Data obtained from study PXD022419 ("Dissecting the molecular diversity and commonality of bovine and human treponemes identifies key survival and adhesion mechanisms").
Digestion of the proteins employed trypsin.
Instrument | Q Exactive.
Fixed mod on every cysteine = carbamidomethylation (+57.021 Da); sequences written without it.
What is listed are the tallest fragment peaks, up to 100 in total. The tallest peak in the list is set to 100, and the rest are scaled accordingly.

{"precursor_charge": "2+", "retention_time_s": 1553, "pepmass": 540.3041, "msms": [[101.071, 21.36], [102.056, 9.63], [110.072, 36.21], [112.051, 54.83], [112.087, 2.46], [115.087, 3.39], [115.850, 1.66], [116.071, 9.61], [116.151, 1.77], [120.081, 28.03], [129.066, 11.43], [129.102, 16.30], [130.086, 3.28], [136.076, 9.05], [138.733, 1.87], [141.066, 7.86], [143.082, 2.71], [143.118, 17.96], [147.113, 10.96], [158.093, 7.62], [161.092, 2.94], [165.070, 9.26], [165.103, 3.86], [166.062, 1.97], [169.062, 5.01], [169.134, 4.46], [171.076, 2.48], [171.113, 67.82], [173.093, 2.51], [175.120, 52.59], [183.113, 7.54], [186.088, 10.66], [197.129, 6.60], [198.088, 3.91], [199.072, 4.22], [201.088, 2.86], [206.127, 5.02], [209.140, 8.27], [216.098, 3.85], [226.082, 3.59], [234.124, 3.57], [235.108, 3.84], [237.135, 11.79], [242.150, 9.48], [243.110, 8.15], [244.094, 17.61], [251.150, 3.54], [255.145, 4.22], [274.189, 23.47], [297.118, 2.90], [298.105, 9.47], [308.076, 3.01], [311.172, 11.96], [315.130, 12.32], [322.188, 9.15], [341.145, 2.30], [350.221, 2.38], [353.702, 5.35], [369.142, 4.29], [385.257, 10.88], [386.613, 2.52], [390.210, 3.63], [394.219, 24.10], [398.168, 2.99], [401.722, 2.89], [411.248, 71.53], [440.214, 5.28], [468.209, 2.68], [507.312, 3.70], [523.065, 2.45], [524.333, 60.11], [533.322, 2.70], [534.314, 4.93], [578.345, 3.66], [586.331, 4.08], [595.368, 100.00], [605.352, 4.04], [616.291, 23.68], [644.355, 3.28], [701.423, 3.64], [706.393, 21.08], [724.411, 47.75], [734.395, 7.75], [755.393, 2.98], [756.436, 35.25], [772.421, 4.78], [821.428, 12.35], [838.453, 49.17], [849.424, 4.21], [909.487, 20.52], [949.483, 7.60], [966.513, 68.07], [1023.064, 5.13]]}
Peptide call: LGANEAIHVR
ID confidence: secure
PTMs: none; Monoisotopic mass: 1078.5883 Da; Precursor error: +4.9 ppm; Bonds covered: 9 of 9; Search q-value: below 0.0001; Neutral mass: 1078.594 Da; Order not fixed by the main ion series: none
Ion assignments: 101.071 int(GA-CO), 102.056 immonium E, 110.072 immonium H, 112.087 immonium R-NH3, 129.066 int(GA), 143.118 a2, 158.093 y1-NH3, 171.113 b2, 173.093 int(EA-CO), 175.120 y1, 186.088 int(AN), 201.088 int(EA), 209.140 int(HV-CO), 216.098 int(NE-CO), 226.082 int(NE-H2O), 237.135 int(HV), 242.150 b3, 243.110 int(GAN), 244.094 int(NE), 251.150 int(IH), 274.189 y2, 297.118 int(ANE-H2O), 315.130 int(ANE), 322.188 int(AIH), 350.221 int(IHV), 353.702 y6-H2O++, 394.219 y3-NH3, 411.248 y3, 468.209 b5-NH3, 524.333 y4, 578.345 y5-NH3, 595.368 y5, 724.411 y6, 821.428 y7-NH3, 838.453 y7, 909.487 y8, 949.483 y9-NH3, 966.513 y9